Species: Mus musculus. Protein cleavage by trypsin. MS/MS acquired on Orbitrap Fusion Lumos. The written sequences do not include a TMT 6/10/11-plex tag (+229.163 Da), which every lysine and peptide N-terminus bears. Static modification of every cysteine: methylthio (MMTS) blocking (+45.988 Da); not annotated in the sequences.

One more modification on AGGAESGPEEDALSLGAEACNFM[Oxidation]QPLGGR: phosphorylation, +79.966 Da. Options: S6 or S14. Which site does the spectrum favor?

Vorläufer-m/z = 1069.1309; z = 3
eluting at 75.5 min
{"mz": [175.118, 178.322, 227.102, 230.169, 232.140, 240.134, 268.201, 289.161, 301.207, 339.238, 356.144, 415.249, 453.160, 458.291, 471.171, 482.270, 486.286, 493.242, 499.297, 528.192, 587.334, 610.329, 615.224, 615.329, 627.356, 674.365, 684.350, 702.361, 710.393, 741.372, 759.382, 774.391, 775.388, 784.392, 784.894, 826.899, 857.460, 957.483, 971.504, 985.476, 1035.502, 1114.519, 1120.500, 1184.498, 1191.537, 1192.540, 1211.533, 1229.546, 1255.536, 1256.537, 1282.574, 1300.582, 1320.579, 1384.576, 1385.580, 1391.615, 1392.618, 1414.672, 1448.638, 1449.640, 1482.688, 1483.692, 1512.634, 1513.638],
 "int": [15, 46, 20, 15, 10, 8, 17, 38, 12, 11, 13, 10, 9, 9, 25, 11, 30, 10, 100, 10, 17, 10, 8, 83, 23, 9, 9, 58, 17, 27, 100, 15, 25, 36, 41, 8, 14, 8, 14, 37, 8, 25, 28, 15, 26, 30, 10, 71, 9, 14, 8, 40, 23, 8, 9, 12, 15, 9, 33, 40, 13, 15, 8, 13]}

Putting the modification on S14 matches b6 at 702.361, b7 at 759.382 and b11 at 1229.546; putting it on S6 does not. The modification is located at S14, i.e. AGGAESGPEEDALS[Phospho]LGAEACNFM[Oxidation]QPLGGR.

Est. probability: 0.99
Annotated peaks: 175.118 [y1]; 232.140 [y2]; 289.161 [y3]; 499.297 [y5]; 627.356 [y6]; 774.391 [y7]; 1035.502 [y9]; 1184.498 [y10]; 1255.536 [y11]; 1384.576 [y12]; 1512.634 [y14]; 301.207 [b1]; 415.249 [b3]; 486.286 [b4]; 615.329 [b5]; 702.361 [b6]; 759.382 [b7]; 985.476 [b9]; 1114.519 [b10]; 1229.546 [b11]; 1300.582 [b12]; 482.270 [y5-NH3]; 610.329 [y6-NH3]; 710.393 [y7-CH4SO]; 857.460 [y8-CH4SO]; 971.504 [y9-CH4SO]; 1120.500 [y10-CH4SO]; 1191.537 [y11-CH4SO]; 1320.579 [y12-CH4SO]; 1391.615 [y13-CH4SO]; 1448.638 [y14-CH4SO]; 684.350 [b6-H2O]; 741.372 [b7-H2O]; 1211.533 [b11-H2O]; 1282.574 [b12-H2O]; 1482.688 [b14-H3PO4]; 458.291 [a4]; 587.334 [a5]; 674.365 [a6]; 957.483 [a9]; 227.102 [internal PE]; 356.144 [internal PEE]; 471.171 [internal PEED]; 230.169 [whole tag]; 1192.540 [y11-CH4SO isotope]; 1256.537 [y11 isotope]; 1385.580 [y12 isotope]; 1392.618 [y13-CH4SO isotope]; 1449.640 [y14-CH4SO isotope]; 1483.692 [b14-H3PO4 isotope]; 1513.638 [y14 isotope]